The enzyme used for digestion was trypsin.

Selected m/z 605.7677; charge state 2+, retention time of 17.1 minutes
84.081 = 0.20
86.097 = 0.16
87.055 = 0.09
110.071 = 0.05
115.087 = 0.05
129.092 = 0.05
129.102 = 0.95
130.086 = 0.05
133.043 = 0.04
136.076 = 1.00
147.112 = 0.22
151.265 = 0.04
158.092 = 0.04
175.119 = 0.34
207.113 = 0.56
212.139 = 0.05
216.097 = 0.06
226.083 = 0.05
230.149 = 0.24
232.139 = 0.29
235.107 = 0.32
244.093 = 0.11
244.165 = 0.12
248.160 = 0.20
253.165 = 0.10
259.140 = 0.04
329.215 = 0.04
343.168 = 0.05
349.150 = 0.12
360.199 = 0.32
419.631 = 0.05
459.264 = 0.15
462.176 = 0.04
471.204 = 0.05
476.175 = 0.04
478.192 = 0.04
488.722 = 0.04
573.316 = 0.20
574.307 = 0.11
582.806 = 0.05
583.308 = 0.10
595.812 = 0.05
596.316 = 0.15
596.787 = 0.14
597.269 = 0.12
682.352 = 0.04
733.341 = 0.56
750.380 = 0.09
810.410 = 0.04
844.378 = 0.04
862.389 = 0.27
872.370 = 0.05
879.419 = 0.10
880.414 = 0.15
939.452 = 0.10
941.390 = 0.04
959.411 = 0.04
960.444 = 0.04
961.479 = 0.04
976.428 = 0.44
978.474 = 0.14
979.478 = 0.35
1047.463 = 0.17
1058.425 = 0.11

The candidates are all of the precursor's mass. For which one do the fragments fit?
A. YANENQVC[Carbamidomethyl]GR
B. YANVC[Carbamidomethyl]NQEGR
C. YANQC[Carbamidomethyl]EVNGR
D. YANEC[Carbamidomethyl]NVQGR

Result: D, YANEC[Carbamidomethyl]NVQGR.

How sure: 0.99
Interpreted peaks: 175.119: y1, 232.139: y2, 360.199: y3, 459.264: y4, 573.316: y5, 733.341: y6, 862.389: y7, 976.428: y8, 488.722: y8(2+), 1047.463: y9, 235.107: b2, 349.150: b3, 478.192: b4, 158.092: y1-17, 343.168: y3-17, 844.378: y7-18, 959.411: y8-17, 207.113: a2, 216.097: internal-NE-28, 226.083: internal-NE-18, 244.093: internal-NE, 87.055: N immonium, 133.043: C(cam) immonium, 136.076: Y immonium